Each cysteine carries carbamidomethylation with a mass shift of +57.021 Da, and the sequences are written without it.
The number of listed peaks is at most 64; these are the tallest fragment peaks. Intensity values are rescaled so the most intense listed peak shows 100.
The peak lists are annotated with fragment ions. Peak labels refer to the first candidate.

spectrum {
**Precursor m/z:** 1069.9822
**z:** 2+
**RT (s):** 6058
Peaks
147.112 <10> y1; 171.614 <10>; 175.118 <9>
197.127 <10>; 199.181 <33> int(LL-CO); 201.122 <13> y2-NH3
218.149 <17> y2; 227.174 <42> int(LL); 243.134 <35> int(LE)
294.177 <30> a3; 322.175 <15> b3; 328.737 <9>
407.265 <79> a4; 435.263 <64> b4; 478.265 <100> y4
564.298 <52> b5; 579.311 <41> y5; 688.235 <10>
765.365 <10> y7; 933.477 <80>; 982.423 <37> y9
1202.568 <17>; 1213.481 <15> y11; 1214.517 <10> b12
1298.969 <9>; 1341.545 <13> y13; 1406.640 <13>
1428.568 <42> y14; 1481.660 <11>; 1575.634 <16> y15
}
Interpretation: (-17.03)-QPLLEFSGACAGCGETPYAK
How sure: confident
Modified residues: cyclisation to pyroglutamate on the N-terminus; Elemental formula: C93H139N23O31S2; Calculated mass: 2137.9449 Da; Error: +2.3 ppm; Backbone bonds with an ion: 13 of 19; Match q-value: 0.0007; Neutral mass: 2137.950 Da; Stretches of unproven order: Q1-L3, G8-A9, C10-A11, G14-E15, P17-Y18

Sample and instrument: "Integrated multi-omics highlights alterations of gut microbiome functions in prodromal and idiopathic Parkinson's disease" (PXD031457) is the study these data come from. Fecal proteins reduced (DTT), alkylated (iodoacetamide), SP3 bead clean-up, trypsin digestion, two peptide elution fractions; nanoLC on Acclaim PepMap C18 coupled via TriVersa NanoMate to Q Exactive HF, full MS 350-1550 m/z at 120,000 resolution, label-free. Sample conditions: organism: human gut metagenome; material: feces. The peptides come from proteins digested with trypsin. The spectra were recorded on Q Exactive HF.